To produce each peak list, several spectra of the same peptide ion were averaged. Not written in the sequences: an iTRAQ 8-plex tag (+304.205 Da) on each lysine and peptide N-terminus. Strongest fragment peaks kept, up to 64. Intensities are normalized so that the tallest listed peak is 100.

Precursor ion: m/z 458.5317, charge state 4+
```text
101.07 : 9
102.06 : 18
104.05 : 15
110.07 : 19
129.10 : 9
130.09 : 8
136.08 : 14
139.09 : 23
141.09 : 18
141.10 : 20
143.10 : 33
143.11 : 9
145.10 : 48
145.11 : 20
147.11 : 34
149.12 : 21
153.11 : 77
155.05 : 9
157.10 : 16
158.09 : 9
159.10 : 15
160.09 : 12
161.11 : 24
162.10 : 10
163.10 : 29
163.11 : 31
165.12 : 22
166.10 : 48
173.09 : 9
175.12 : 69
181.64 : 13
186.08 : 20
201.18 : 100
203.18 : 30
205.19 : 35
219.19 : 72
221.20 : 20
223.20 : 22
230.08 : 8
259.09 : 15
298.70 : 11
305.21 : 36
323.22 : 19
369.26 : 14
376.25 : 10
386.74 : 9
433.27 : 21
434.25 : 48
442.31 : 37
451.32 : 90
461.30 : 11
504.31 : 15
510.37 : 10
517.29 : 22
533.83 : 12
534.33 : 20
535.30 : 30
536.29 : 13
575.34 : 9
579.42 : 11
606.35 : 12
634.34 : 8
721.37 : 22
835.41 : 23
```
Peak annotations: 451.32 -> y1, 434.25 -> b1, 442.31 -> y2(2+), 305.21 -> cleaved tag, 535.30 -> b2, 835.41 -> b5, 517.29 -> b2-H2O, 721.37 -> b4, 102.06 -> immonium E, 536.29 -> b2 M+1, 606.35 -> b3
Likeliest peptide: ETADNLKK
Estimated confidence: 99%
Elemental formula: C59[13C]21H139N20[15N]3O24; Share of listed intensity explained: 23%; Taxon: Escherichia coli; Residues whose order the peaks leave open: none

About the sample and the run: The material is from Escherichia coli. Fragmentation mode: HCD.